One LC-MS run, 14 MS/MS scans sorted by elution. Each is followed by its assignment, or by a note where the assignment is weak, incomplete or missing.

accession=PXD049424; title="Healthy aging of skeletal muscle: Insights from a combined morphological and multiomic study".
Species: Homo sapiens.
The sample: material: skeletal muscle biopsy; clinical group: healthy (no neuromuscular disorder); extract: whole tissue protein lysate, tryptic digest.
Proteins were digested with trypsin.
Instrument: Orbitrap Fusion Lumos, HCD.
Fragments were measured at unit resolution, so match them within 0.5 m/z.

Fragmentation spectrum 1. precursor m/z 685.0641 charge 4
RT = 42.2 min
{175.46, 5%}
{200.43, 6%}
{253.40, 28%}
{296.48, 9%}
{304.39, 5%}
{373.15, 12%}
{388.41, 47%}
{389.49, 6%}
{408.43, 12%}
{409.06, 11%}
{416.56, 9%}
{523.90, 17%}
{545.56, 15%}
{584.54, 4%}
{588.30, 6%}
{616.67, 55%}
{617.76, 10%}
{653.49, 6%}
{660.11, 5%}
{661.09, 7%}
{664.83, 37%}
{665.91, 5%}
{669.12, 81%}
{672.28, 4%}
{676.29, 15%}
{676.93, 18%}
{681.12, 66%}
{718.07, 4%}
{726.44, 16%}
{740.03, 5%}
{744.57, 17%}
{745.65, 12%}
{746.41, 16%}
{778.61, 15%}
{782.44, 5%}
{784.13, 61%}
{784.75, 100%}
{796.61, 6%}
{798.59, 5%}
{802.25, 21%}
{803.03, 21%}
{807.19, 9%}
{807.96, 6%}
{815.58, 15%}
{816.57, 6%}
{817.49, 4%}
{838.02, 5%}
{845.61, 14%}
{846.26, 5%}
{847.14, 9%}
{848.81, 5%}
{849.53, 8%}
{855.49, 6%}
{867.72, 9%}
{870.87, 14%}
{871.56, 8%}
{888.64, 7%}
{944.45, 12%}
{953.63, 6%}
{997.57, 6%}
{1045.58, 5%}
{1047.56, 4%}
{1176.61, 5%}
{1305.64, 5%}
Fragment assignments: 175.46 y1 | 253.40 b2 | 373.15 y6++ | 388.41 b3 | 389.49 b3 isotope | 408.43 y7++ | 416.56 y3 | 545.56 y4 | 616.67 y5 | 617.76 y5 isotope | 653.49 b10++ | 718.07 b11++ | 744.57 y6 | 782.44 b12++ | 815.58 y7 | 816.57 y7 isotope | 847.14 b13++ | 867.72 b7-H2O or y21+++ | 888.64 b14-H2O++ | 1305.64 b10
Putative peptide: HDC[+31.9898]DLLREQYEEETEAKAELQR (0.35)
Observed mass: 2736.227 Da

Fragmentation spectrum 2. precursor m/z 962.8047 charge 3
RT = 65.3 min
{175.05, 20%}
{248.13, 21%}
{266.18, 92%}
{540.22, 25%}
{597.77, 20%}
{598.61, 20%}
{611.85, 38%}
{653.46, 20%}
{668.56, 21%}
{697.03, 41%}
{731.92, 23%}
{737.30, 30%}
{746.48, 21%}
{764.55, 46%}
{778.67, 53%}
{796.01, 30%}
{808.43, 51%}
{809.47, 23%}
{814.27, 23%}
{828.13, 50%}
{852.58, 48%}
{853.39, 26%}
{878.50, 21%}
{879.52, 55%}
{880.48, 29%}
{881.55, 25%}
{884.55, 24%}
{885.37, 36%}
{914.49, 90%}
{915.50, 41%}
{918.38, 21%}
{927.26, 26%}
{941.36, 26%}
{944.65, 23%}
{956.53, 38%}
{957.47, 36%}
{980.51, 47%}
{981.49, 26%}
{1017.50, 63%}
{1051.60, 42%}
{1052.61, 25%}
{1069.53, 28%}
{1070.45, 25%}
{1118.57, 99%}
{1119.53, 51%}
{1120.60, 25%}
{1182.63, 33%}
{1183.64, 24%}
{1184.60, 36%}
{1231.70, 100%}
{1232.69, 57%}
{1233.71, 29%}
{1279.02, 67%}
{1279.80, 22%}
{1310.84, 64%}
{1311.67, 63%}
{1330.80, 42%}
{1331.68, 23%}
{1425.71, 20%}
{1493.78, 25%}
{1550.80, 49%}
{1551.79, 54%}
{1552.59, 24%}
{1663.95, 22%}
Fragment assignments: 175.05 y1 | 248.13 b3-H2O | 266.18 b3 | 611.85 b10++ | 668.56 b11++ | 697.03 b12++ | 778.67 b13++ | 814.27 b22+++ | 828.13 b14++ | 884.55 b15++ | 914.49 y9 | 915.50 y9 isotope | 956.53 parent-H2O+++ | 1017.50 y10 | 1069.53 b19-H2O++ | 1118.57 y11 | 1119.53 y11 isotope | 1231.70 y12 | 1232.69 y12 isotope | 1310.84 y23++ | 1330.80 y13 | 1331.68 y13 isotope | 1493.78 y14 | 1550.80 y15 | 1551.79 y15 isotope | 1663.95 y16
Putative peptide: AGHPFM[+15.9949]WNQHLGYVLTCPSNLGTGLR as its M+1 isotope (0.70); else AGHP[+15.9949]FMWNQHLGYVLTCPSNLGTGLR as its M+1 isotope (0.15)
Observed mass: 2885.392 Da (M+1 peak)

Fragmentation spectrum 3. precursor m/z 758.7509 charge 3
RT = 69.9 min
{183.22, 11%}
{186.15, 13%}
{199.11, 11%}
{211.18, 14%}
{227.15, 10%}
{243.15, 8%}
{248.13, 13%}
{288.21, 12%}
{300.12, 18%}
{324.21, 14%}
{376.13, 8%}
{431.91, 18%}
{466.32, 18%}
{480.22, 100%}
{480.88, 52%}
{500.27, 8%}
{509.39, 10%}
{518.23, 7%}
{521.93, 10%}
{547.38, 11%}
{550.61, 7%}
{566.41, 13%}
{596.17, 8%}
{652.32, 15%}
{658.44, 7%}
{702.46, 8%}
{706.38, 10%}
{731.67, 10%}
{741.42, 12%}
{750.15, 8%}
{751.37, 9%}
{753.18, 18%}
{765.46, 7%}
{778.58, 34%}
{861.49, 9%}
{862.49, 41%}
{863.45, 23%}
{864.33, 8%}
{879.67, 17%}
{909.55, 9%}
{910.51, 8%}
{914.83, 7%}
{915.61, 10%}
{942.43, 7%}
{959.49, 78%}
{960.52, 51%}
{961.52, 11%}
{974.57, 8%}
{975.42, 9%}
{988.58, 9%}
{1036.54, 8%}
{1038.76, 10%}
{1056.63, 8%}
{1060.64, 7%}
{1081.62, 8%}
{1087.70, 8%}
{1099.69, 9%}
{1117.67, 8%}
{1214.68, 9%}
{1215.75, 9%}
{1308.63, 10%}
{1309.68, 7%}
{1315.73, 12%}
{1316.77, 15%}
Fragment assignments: 183.22 y2++ | 186.15 b2 | 199.11 b4++ | 376.13 b7++ | 431.91 y7++ | 466.32 y3 | 480.22 y8++ | 509.39 b5 | 547.38 y4-H2O | 652.32 y5 | 658.44 b13++ | 751.37 b7 | 765.46 y6 | 862.49 y7 | 863.45 y7 isotope | 909.55 b9 | 942.43 y8-NH3 | 959.49 y8 | 960.52 y8 isotope | 1056.63 b10 | 1060.64 y9 | 1117.67 y10 | 1214.68 b12 | 1315.73 b13
Putative peptide: GKPLILEGTFTGTPPISVTW(diox)K (0.90)
Chemical formula: C106H168N24O31 | Precursor mass error: +0.1 ppm | Intensity explained: 51% | Observed mass: 2273.231 Da

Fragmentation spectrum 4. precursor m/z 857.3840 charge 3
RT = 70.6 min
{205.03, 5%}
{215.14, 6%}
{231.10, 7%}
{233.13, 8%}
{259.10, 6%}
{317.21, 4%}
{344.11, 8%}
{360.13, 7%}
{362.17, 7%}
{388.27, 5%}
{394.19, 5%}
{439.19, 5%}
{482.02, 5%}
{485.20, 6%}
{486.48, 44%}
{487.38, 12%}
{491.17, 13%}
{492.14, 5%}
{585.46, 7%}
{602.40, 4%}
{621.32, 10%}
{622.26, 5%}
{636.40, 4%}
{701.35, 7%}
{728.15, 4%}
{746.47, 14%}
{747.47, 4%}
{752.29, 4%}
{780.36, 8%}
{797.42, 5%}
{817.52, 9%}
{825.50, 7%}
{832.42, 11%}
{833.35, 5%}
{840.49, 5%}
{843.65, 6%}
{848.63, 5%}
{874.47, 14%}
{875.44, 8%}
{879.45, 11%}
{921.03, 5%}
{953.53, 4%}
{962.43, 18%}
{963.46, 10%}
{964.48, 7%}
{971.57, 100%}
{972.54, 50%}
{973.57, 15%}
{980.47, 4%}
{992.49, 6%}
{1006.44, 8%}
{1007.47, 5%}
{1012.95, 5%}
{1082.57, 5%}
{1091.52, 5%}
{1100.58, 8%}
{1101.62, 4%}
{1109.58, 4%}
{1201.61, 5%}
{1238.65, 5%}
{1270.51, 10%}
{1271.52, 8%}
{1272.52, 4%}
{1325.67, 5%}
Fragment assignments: none made
Putative peptide: none found
Observed mass: 2569.130 Da

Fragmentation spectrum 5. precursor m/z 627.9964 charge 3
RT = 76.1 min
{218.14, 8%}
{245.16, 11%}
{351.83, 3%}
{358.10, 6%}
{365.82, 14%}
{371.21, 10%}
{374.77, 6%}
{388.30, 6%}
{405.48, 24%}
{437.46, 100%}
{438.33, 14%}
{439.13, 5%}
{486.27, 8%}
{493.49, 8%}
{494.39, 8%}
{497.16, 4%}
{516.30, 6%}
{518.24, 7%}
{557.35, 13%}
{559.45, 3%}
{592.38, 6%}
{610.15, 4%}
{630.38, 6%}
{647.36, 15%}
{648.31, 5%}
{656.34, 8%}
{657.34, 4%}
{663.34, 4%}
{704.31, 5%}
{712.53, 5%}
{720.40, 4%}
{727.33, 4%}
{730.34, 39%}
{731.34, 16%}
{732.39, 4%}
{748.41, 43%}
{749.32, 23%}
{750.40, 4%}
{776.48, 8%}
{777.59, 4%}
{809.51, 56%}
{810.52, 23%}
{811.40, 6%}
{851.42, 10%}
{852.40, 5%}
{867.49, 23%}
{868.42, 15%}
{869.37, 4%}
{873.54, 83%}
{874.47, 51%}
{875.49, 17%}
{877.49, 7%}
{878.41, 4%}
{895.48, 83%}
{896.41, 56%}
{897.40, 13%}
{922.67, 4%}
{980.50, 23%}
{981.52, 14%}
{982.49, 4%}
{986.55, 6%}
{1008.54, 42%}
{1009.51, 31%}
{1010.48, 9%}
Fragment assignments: 218.14 y2 | 371.21 b3 | 374.77 b6++ | 388.30 y4 | 518.24 b4 | 630.38 y6 | 647.36 b5 | 648.31 b5 isotope | 720.40 a6 | 730.34 b6-H2O | 748.41 b6 | 749.32 b6 isotope | 867.49 a7 | 877.49 b7-H2O | 895.48 b7 | 896.41 b7 isotope | 1008.54 b8 | 1009.51 b8 isotope
Putative peptide: RVDFETFLPM(ox)LQ(deam)AVAK (0.70); else RVDFETFLPM(ox)LQAVAK as its M+1 isotope (0.05)
Observed mass: 1880.967 Da

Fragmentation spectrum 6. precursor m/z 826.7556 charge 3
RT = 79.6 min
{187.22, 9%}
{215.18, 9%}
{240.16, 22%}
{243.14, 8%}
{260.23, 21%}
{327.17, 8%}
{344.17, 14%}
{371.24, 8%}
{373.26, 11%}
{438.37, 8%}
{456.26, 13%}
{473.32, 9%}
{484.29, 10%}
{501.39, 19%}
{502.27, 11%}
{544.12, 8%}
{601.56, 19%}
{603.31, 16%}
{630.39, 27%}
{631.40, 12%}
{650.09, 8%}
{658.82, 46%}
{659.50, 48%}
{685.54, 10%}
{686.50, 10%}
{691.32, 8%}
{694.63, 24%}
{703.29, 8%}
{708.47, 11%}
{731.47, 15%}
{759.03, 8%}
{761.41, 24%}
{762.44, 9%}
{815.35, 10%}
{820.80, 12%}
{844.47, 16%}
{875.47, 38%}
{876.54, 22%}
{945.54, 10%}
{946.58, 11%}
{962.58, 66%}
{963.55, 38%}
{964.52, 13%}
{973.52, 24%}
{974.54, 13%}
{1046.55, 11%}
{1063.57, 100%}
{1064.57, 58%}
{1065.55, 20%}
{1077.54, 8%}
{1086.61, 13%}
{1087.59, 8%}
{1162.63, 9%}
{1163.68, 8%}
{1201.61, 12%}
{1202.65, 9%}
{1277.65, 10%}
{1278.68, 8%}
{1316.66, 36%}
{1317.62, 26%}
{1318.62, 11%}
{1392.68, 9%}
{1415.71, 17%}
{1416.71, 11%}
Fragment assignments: 187.22 y3++ | 240.16 b2-H2O | 260.23 y2 | 327.17 b3-H2O | 373.26 y3 | 456.26 b4 | 484.29 y4-NH3 | 501.39 y4 | 601.56 b10++ | 603.31 b5 | 630.39 y5 | 631.40 y5 isotope | 650.09 b11-H2O++ | 658.82 b11++ | 708.47 b12++ | 731.47 b6 | 759.03 b13++ | 761.41 y6 | 762.44 y6 isotope | 820.80 parent-H2O+++ | 844.47 b7 | 875.47 y7 | 876.54 y7 isotope | 945.54 y8-NH3 or a8 | 962.58 y8 | 963.55 y8 isotope | 973.52 b8 | 974.54 b8 isotope | 1046.55 y9-NH3 | 1063.57 y9 | 1064.57 y9 isotope | 1086.61 b9 | 1087.59 b9 isotope | 1162.63 y10 | 1163.68 y10 isotope | 1201.61 b10 | 1202.65 b10 isotope | 1277.65 y11 | 1278.68 y11 isotope | 1316.66 b11 | 1317.62 b11 isotope | 1392.68 y12 | 1415.71 b12 | 1416.71 b12 isotope
Putative peptide: EKSE(-h2o)FKLELDDVTSNMEQIIK (0.25); else E(-h2o)KSEFKLELDDVTSNMEQIIK (0.20); else EKSEFKLE(-h2o)LDDVTSNMEQIIK (0.15); else EKSEFKLELD(-h2o)DVTSNMEQIIK (0.15)
Observed mass: 2477.245 Da

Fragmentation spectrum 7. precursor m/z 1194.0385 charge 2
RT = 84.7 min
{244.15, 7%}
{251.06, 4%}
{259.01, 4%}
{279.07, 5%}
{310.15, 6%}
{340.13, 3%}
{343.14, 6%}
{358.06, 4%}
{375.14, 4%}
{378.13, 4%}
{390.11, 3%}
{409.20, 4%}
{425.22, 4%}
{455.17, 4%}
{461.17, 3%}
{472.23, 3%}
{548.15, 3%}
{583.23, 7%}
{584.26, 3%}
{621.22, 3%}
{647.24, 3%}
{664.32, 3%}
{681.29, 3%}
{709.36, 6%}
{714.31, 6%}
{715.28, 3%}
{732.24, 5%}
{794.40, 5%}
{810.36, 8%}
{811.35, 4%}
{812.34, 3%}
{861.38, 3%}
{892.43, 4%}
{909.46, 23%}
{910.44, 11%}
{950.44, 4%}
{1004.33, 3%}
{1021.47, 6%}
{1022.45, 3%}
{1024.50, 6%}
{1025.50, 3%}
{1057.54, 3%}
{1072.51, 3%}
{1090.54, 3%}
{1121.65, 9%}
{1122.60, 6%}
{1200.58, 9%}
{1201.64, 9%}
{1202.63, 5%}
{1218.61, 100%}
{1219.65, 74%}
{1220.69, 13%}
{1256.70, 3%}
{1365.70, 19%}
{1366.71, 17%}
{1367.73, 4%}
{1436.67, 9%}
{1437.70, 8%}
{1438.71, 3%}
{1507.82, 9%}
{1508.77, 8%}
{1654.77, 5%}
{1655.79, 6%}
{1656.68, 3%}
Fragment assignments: 259.01 b2 | 310.15 y2 | 340.13 b3-H2O | 358.06 b3 | 425.22 y3 | 455.17 b4-H2O | 583.23 b5-H2O | 714.31 b6-H2O | 732.24 b6 | 794.40 y7-NH3 | 861.38 b7-H2O | 892.43 y8-H2O | 950.44 b8 | 1004.33 b9-NH3 | 1021.47 b9 | 1022.45 b9 isotope | 1025.50 y9 | 1201.64 y11-H2O | 1219.65 y11 | 1220.69 y11 isotope | 1366.71 y12 | 1367.73 y12 isotope | 1437.70 y13 | 1438.71 y13 isotope | 1508.77 y14 | 1655.79 y15 | 1656.68 y15 isotope
Putative peptide: EEVDQMFAAFPPDVTGN(deam)LDYK (0.30)
Observed mass: 2386.062 Da

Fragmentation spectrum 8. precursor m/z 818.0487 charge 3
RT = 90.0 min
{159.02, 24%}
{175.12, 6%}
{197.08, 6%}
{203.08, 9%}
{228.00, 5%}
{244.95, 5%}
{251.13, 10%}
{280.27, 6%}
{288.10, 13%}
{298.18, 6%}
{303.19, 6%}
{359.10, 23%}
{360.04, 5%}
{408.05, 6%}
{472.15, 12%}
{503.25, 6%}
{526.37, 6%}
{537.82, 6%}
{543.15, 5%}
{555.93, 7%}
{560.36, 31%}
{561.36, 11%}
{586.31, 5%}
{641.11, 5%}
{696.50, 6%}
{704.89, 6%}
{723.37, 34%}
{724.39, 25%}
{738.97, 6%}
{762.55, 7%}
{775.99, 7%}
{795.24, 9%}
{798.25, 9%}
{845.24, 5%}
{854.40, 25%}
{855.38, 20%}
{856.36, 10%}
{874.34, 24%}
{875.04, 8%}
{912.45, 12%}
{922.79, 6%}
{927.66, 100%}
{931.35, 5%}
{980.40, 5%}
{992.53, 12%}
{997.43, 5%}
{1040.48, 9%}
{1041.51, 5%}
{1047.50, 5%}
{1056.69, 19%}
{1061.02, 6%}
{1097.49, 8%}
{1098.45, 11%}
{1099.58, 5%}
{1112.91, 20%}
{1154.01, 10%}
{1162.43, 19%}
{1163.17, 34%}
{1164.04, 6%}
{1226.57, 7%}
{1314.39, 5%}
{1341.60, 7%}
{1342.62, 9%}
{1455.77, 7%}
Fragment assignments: 159.02 immonium W | 175.12 y1 | 288.10 b3 | 303.19 y2 | 359.10 b4 | 360.04 b4 isotope | 472.15 b5 | 503.25 y4 | 560.36 y5 | 561.36 y5 isotope | 723.37 y6 | 798.25 b8 | 854.40 y7 | 980.40 b10-H2O | 1040.48 y8 | 1041.51 y8 isotope | 1047.50 y18++ | 1097.49 y9 | 1341.60 y11
Putative peptide: DGDAIINVQ(deam)AIDEGWMYGTVQR (0.35); else DGDAIINVQAIDEGWMYGTVQR as its M+1 isotope (0.30); else DGDAIIN(deam)VQAIDEGWMYGTVQR (0.10)
Observed mass: 2451.124 Da

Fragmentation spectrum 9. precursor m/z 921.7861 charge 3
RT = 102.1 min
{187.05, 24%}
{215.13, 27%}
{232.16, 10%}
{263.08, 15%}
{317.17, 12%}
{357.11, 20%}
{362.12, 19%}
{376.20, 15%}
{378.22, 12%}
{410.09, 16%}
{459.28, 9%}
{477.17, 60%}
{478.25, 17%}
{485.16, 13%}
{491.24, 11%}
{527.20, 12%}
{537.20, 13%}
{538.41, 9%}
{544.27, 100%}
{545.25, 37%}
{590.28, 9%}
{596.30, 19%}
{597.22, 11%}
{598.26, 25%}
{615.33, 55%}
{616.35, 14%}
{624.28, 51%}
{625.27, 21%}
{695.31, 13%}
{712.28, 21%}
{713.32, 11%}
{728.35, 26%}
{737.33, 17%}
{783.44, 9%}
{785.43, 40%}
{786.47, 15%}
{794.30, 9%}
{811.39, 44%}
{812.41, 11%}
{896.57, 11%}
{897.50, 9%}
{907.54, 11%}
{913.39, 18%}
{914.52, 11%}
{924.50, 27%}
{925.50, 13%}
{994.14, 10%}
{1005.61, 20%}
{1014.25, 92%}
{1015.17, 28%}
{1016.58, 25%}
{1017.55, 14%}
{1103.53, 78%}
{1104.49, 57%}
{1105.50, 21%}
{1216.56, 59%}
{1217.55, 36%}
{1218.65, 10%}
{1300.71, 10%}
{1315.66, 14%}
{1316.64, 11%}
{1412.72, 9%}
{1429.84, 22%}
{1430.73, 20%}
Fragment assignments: 187.05 a2 | 215.13 b2 | 232.16 y2 | 362.12 b3 | 459.28 b4-H2O | 477.17 b4 | 478.25 b4 isotope | 544.27 y5 | 545.25 y5 isotope | 596.30 a5 | 598.26 y6-NH3 | 615.33 y6 | 616.35 y6 isotope | 624.28 b5 | 625.27 b5 isotope | 728.35 y7 | 737.33 b6 | 785.43 y8 | 786.47 y8 isotope | 913.39 y9 | 914.52 y9 isotope | 1014.25 y20++ | 1016.58 y10 | 1017.55 y10 isotope | 1103.53 y11 | 1104.49 y11 isotope | 1216.56 y12 | 1217.55 y12 isotope | 1315.66 y13 | 1412.72 y14-NH3 | 1429.84 y14 | 1430.73 y14 isotope
Putative peptide: DVFDFIPGSDQLNVISCQGLAPSQGR (0.90)
Observed mass: 2762.336 Da

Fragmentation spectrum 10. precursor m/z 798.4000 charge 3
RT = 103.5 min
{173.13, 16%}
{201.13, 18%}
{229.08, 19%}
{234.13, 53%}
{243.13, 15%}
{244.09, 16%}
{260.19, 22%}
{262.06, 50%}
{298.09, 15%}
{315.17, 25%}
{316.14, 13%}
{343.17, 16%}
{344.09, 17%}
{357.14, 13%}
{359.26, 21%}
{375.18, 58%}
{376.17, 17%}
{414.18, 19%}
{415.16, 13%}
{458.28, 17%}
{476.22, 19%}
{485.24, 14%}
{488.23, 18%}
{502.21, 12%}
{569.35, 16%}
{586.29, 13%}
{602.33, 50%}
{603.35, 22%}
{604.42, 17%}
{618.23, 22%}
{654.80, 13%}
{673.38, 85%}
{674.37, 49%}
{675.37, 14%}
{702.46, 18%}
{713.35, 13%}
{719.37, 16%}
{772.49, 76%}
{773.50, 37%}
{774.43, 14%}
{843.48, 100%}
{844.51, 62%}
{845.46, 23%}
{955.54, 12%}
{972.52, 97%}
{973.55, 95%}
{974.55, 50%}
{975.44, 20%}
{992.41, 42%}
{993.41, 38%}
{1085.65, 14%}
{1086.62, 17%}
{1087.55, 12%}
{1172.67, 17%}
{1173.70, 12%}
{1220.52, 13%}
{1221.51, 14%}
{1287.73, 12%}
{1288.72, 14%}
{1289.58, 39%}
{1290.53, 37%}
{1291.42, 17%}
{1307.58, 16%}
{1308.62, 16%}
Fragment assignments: 234.13 a2 | 243.13 y2-NH3 | 244.09 b2-H2O | 260.19 y2 | 262.06 b2 | 357.14 b3-H2O | 359.26 y3 | 375.18 b3 | 376.17 b3 isotope | 458.28 b4-H2O | 476.22 b4 | 488.23 y4 | 586.29 b5-H2O | 602.33 y5 | 603.35 y5 isotope | 673.38 y6 | 674.37 y6 isotope | 719.37 b6 | 772.49 y7 | 773.50 y7 isotope | 843.48 y8 | 844.51 y8 isotope | 955.54 y9-NH3 | 972.52 y9 | 992.41 b9 | 1085.65 y10 | 1172.67 y11 | 1173.70 y11 isotope | 1220.52 b11 | 1287.73 y12 | 1289.58 b12-H2O | 1290.53 b12-H2O isotope | 1307.58 b12
Putative peptide: NFLTQDSADLDSIEAVANEVLK as its M+1 isotope (0.85)
Chemical formula: C103H166N26O39 | Intensity explained: 64% | Observed mass: 2392.178 Da (M+1 peak)

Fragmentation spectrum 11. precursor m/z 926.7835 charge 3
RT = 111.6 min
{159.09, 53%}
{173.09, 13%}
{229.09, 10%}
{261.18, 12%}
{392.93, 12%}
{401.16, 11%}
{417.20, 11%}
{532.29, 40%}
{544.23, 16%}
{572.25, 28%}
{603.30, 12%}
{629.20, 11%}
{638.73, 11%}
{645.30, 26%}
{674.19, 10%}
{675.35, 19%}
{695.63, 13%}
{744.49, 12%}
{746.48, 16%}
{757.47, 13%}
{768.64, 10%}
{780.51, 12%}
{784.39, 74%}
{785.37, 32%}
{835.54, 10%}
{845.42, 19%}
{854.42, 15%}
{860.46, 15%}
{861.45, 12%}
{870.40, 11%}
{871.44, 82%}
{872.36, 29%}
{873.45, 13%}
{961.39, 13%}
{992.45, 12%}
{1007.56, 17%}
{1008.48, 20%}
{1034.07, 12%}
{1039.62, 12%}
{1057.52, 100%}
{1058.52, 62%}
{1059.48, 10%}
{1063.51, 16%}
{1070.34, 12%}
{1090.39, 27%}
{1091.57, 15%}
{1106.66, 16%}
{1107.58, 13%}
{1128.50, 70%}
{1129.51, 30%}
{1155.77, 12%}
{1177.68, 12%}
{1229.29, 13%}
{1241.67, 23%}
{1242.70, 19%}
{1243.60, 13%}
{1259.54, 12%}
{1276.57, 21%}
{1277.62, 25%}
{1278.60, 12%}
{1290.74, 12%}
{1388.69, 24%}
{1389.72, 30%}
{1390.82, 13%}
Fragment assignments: 159.09 immonium W | 229.09 b2 | 392.93 y7++ | 572.25 y5 | 629.20 b6 | 695.63 b12++ | 757.47 b7 | 784.39 y7 | 785.37 y7 isotope | 854.42 y8-NH3 | 871.44 y8 | 872.36 y8 isotope | 961.39 b9 | 1057.52 y9 | 1058.52 y9 isotope | 1090.39 b10 | 1091.57 b10 isotope | 1128.50 y10 | 1129.51 y10 isotope | 1241.67 y11 | 1242.70 y11 isotope | 1259.54 b11-NH3 | 1276.57 b11 | 1388.69 y12 | 1389.72 b12 | 1390.82 b12 isotope
Putative peptide: LDSQNAQGFEWLFLAWSPDNSPVR as its M+1 isotope (0.90)
Chemical formula: C127H181N33O38 | Intensity explained: 60% | Observed mass: 2777.329 Da (M+1 peak)

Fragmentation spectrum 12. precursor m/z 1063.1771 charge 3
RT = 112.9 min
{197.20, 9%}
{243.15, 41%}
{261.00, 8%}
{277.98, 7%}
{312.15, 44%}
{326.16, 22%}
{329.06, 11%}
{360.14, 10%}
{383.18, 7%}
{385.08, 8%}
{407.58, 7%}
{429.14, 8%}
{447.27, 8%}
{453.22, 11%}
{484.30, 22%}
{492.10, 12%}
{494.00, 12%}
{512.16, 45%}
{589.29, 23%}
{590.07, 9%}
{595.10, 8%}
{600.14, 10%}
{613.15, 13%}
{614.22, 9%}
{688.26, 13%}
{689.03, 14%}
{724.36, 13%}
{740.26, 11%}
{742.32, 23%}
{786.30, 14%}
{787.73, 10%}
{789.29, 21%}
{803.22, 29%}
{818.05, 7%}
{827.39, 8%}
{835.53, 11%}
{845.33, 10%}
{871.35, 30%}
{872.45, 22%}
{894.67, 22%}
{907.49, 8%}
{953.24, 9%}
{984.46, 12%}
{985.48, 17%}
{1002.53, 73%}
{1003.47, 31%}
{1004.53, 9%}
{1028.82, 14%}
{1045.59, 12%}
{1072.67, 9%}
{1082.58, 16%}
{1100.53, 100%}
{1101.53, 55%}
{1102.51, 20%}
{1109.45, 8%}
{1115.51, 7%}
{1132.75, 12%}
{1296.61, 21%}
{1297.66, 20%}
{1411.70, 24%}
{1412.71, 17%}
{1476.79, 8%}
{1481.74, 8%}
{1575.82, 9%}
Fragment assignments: 243.15 y2-H2O | 312.15 b3 | 740.26 b6 | 827.39 b7 | 845.33 b15++ | 894.67 b16++ | 984.46 y9-H2O | 1002.53 y9 | 1003.47 y9 isotope | 1082.58 b10-H2O | 1100.53 b10 | 1101.53 b10 isotope | 1115.51 y10 | 1296.61 b12 | 1297.66 b12 isotope | 1411.70 b13 | 1412.71 b13 isotope | 1481.74 y14-H2O
Putative peptide: TPIPW(diox)LSSGEPVDYNVDIGIPLDGETEEL (0.35)
Observed mass: 3186.509 Da

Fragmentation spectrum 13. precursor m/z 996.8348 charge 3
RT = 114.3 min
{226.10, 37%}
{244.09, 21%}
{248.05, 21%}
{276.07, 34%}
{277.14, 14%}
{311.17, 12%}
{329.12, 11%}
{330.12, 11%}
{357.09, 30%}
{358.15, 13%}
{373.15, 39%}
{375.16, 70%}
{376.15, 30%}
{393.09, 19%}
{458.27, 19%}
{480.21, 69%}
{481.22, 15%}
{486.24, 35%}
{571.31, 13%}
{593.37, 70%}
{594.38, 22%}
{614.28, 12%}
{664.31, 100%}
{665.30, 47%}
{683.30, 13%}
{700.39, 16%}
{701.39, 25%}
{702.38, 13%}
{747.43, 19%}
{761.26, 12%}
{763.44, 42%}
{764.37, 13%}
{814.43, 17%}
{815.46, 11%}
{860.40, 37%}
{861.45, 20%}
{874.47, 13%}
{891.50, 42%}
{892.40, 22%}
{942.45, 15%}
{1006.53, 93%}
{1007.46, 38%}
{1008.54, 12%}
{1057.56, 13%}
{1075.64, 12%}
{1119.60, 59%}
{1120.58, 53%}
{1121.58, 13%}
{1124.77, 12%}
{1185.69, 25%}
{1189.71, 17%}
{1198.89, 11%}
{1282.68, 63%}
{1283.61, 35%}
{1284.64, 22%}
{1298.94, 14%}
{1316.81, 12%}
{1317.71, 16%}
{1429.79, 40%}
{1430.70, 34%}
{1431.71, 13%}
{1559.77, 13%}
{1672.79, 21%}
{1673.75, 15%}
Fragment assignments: 276.07 b2 | 375.16 b3 or y2-H2O | 393.09 y2 | 480.21 y3 | 481.22 y3 isotope | 593.37 y4 | 594.38 y4 isotope | 664.31 y5 | 665.30 y5 isotope | 747.43 b6 | 763.44 y6 | 764.37 y6 isotope | 860.40 b7 | 861.45 b7 isotope | 874.47 y7-NH3 | 891.50 y7 | 892.40 y7 isotope | 1006.53 y8 | 1007.46 y8 isotope | 1057.56 b9-H2O | 1075.64 b9 | 1119.60 y9 | 1189.71 b20-H2O++ | 1198.89 b20++ | 1282.68 y10 | 1283.61 y10 isotope | 1298.94 b22++ or y21-H2O++ | 1316.81 b11 | 1429.79 y11 | 1559.77 b13 | 1672.79 y13 | 1673.75 y13 isotope
Putative peptide: QFVPQFISQLQNEFYLDQVALSW(diox)R (0.85)
Chemical formula: C139H202N34O40 | Precursor mass error: +0.3 ppm | Intensity explained: 63% | Observed mass: 2987.483 Da

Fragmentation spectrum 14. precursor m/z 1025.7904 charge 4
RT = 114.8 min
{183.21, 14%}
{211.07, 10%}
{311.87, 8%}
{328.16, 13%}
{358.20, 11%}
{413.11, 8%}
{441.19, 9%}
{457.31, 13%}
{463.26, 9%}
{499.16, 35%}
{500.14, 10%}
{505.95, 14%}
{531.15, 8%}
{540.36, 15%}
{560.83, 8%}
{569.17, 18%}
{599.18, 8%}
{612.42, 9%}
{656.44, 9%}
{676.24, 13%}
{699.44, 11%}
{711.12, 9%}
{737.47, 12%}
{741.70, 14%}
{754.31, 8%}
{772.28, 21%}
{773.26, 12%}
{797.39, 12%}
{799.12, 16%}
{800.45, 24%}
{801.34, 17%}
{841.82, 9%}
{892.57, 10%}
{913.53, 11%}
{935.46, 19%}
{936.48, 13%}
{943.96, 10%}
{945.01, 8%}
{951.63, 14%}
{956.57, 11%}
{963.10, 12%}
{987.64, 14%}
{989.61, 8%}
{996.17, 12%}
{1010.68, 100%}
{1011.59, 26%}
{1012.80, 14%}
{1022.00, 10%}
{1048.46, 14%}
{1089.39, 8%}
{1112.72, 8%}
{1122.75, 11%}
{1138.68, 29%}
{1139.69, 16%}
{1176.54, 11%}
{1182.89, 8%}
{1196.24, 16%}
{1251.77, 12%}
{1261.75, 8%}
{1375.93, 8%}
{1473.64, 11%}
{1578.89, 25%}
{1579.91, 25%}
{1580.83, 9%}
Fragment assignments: 358.20 a3 | 457.31 y9++ | 499.16 y5 | 500.14 y5 isotope | 505.95 y10++ | 540.36 b5-H2O | 612.42 y6 | 699.44 y7 | 741.70 y14++ | 800.45 y8 | 913.53 y9 | 956.57 b9-H2O | 1010.68 y10 | 1011.59 y10 isotope | 1138.68 y11 | 1139.69 y11 isotope | 1251.77 y12 | 1473.64 b14 | 1578.89 y15 | 1579.91 y15 isotope
Putative peptide: AWQTATTTLNASNLIYPIFVTDVPDDIQPITSLPGVAR as its M+1 isotope (0.85)
Chemical formula: C186H292N46O58 | Intensity explained: 46% | Observed mass: 4099.132 Da (M+1 peak)